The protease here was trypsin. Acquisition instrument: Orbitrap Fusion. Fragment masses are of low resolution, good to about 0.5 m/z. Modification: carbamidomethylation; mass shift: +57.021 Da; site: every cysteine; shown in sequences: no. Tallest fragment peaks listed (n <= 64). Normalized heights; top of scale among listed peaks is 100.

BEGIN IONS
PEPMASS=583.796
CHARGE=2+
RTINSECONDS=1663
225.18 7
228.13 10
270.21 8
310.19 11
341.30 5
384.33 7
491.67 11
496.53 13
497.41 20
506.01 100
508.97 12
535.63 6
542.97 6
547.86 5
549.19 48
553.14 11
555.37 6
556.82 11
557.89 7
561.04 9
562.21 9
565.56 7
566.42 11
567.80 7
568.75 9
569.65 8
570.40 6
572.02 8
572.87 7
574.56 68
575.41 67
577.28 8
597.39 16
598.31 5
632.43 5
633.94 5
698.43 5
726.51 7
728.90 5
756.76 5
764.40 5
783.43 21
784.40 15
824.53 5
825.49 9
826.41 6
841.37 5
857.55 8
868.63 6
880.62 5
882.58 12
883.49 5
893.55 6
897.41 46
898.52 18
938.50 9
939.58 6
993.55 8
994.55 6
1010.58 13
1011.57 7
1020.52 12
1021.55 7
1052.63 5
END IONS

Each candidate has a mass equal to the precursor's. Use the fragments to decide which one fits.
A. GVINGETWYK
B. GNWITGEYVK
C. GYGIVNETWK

Answer A: GVINGETWYK.

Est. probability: 99%
Fragment assignments:
ion	m/z
b3	270.21
y2	310.19
b4	384.33
y8++	506.01
y9++	555.37
b6	570.40
prec-H2O++	574.56
y4	597.39
y4 13C	598.31
y5	726.51
y6	783.43
b8	857.55
y7	897.41
y7 13C	898.52
y8-NH3	993.55
y8-NH3 13C	994.55
y8	1010.58
y8 13C	1011.57
b9	1020.52
b9 13C	1021.55